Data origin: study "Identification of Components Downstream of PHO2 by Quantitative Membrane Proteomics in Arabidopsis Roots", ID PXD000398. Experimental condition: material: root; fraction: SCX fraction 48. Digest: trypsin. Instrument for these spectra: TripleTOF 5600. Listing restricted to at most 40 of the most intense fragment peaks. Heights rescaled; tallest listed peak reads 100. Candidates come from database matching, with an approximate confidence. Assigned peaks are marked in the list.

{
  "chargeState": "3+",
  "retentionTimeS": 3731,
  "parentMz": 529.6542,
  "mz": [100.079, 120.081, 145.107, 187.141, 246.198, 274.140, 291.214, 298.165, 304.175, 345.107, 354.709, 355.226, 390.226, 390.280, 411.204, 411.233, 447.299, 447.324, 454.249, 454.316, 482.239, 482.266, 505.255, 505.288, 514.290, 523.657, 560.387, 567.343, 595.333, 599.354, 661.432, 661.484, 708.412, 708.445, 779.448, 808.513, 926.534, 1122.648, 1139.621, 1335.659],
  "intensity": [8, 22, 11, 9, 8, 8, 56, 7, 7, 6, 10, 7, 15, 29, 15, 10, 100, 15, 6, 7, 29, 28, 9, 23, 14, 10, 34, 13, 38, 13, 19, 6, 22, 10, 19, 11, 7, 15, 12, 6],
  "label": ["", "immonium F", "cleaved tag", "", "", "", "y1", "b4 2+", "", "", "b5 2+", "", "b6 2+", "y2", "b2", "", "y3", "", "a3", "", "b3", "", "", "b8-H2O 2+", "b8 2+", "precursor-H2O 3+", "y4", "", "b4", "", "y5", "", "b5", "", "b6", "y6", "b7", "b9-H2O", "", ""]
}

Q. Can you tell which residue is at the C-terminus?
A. Lysine (K)

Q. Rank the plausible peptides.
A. (+144.10)-EHALLAFTLGVK(+144.10) - confident, 99%

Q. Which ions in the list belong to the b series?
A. b2, b3, b4, b5, b6, b7 and b8.